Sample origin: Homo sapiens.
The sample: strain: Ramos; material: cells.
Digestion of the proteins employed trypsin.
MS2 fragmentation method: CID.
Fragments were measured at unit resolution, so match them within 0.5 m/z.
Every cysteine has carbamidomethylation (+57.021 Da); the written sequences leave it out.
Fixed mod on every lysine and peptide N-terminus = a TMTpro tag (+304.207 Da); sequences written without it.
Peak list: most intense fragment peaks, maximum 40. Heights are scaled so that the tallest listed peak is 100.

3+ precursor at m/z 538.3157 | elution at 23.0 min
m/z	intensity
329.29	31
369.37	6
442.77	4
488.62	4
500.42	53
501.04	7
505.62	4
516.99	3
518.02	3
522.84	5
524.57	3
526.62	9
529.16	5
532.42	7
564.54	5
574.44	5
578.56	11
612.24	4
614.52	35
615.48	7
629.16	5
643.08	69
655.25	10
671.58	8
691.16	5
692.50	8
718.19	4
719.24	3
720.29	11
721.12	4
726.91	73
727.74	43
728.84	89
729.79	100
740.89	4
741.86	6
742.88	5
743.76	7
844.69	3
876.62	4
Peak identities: 329.29 y3 +GPR, 614.52 y6 +GVE, 876.62 y8 +FD, 500.42 b3(2+) +KFD, 529.16 b4(2+) +G, 578.56 b5(2+) +V, 643.08 b6(2+) +E, 671.58 b7(2+) +G, 720.29 b8(2+) +P, 615.48 y6 isotope
Potential peptides: {"KFDGVEGPR": 0.99}
Molecular formula: C60[13C]14H119N15[15N]4O20; Monoisotopic mass: 1611.9230 Da; Matched intensity: 35%; Cleavages seen: 7 of 8; Protein match: La-related protein 1 (LARP1, Q6PKG0); Protein positions: 367-375; Neutral mass: 1611.925 Da; Order not shown by the fragments: F2-D3